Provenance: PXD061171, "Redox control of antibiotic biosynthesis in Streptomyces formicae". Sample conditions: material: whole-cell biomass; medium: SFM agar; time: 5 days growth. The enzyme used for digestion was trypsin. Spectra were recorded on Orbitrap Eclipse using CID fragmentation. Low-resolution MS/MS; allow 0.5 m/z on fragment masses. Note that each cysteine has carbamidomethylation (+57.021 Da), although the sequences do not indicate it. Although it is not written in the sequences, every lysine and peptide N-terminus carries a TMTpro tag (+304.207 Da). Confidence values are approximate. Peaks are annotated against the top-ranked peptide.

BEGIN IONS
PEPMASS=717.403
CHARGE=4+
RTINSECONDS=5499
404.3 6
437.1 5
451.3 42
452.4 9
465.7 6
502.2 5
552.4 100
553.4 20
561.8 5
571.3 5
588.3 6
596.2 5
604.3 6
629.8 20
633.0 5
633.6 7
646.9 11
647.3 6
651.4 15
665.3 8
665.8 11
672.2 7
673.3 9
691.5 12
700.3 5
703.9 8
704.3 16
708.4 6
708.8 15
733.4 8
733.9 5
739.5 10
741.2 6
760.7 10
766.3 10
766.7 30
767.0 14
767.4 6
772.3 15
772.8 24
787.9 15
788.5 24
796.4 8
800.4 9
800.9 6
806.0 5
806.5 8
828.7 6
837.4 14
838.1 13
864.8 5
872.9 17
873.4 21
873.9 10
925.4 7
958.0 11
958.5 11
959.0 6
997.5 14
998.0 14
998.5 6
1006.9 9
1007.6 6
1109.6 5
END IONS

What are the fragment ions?
404.3	b1
451.3	y1
452.4	y1 iso1
552.4	y2
553.4	y2 iso1
561.8	y7++
646.9	y9++
651.4	y3
760.7	y11++
787.9	b13++
837.4	y4 or b14++
872.9	b15++
958.0	b17++
998.0	y17++

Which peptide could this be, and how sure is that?
* VLNNQGSGTTAQVVAGIDWVTK | 99%

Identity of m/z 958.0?
m/z 958.0: b17++, the first 17 residues (VLNNQGSGTTAQVVAGI), charge 2+.